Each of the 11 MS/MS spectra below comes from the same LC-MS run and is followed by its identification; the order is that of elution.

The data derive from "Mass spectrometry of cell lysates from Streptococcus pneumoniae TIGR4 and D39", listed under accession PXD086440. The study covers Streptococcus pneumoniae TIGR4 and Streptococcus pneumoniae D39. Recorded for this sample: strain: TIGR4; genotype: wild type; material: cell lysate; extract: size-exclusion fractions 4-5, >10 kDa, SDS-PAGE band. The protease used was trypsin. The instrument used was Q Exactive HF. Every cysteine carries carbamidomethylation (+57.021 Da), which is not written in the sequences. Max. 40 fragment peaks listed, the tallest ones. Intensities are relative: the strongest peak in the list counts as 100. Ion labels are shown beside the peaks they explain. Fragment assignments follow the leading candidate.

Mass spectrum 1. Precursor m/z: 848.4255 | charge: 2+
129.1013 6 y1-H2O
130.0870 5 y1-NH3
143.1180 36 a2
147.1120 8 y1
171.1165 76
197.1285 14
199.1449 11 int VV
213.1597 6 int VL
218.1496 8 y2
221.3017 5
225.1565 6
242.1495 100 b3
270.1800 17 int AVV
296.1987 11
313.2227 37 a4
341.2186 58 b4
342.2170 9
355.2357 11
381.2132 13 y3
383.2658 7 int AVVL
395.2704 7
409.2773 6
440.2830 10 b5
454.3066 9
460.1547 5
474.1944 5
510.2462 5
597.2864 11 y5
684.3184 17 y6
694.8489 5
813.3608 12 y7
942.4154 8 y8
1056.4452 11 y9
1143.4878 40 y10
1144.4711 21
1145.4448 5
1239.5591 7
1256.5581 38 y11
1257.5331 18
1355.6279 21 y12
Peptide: VAAVVLSNEESSEYAK [very high]

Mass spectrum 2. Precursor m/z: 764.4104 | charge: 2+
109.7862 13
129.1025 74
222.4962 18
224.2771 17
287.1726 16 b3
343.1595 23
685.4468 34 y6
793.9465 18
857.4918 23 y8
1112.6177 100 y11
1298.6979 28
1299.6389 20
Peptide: TKGEPGTGDIVQAVR [high]

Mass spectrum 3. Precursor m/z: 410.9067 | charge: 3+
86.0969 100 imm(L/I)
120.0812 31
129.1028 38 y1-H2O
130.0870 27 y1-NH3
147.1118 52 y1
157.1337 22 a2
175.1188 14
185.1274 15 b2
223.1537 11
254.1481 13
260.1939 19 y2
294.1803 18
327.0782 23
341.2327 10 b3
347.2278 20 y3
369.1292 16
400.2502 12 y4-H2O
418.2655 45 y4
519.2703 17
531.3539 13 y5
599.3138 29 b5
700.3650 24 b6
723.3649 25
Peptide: ALREETLASLK [very high]

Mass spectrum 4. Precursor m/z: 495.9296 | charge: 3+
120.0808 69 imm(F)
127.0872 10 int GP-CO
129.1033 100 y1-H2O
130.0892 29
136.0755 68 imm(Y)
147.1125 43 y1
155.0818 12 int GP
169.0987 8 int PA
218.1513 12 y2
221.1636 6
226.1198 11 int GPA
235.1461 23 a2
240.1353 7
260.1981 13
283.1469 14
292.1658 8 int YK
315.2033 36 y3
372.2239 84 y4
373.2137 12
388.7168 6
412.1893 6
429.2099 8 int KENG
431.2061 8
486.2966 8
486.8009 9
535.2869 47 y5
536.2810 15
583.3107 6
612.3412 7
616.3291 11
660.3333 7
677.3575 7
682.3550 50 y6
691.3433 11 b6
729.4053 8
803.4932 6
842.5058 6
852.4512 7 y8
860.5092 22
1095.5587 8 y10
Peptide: VYKENGIFYGPAK [very high]

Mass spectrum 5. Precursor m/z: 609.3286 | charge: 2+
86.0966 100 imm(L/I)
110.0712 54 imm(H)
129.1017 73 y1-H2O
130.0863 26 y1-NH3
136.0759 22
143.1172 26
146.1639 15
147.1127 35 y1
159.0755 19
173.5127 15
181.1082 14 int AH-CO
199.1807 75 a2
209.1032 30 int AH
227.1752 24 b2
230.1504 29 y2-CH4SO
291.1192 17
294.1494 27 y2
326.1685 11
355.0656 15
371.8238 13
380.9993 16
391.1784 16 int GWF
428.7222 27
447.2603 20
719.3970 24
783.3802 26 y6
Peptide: LIAHGWFVM[+15.9949]K [high]

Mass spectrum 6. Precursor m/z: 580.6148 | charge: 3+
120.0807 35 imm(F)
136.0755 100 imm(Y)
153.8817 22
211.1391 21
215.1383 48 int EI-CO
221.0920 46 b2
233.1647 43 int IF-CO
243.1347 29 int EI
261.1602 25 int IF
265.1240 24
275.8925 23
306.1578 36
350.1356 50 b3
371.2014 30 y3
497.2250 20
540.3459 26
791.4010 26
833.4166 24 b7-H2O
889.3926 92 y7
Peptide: YGEIFIQPEYEHSK [high]

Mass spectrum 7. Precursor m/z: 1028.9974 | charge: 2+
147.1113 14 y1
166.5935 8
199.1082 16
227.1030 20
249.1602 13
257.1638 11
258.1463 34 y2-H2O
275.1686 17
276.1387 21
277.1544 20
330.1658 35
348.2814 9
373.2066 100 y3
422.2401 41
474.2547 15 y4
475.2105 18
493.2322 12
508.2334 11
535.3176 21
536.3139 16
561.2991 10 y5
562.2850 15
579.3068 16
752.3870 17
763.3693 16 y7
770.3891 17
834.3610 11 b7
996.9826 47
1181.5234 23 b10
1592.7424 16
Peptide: RNM[+15.9949]TSLDFAEITTSTPEK [high]

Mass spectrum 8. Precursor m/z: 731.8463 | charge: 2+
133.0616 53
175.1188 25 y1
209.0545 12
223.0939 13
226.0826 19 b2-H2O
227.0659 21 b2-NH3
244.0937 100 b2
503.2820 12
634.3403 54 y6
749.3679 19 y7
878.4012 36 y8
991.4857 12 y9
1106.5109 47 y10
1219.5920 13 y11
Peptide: DQIDIEDMGGTLR [very high]

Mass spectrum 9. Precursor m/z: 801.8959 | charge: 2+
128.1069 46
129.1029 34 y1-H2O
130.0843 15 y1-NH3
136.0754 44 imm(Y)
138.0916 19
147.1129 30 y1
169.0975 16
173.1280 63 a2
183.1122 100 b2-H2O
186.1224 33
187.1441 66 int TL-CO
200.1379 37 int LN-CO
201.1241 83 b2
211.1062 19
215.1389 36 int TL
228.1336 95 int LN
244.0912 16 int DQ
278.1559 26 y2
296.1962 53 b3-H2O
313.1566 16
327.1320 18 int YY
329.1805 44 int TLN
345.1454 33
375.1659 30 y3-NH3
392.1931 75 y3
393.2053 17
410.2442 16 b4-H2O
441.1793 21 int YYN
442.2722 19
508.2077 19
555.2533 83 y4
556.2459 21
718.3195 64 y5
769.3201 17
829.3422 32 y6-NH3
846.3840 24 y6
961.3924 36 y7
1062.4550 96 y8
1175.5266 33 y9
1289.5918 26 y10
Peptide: VTLNLTDQYYNMK [very high]

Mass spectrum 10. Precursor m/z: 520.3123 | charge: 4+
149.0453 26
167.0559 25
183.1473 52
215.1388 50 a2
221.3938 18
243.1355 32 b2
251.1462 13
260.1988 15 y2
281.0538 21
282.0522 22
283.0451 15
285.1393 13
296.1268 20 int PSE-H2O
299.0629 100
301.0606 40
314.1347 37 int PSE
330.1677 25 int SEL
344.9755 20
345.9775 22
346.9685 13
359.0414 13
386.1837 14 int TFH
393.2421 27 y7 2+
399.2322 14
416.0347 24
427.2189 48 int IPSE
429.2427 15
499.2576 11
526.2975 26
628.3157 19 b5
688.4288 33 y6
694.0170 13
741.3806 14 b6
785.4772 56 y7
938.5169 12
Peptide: LETFHLKPITIPSELVLK [high]

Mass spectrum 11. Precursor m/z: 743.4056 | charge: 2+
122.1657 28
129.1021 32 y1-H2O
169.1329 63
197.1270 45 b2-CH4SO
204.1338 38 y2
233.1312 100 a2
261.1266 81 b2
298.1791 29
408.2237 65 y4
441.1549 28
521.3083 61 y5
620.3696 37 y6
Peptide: M[+15.9949]LTYDLIVIGFGK [high]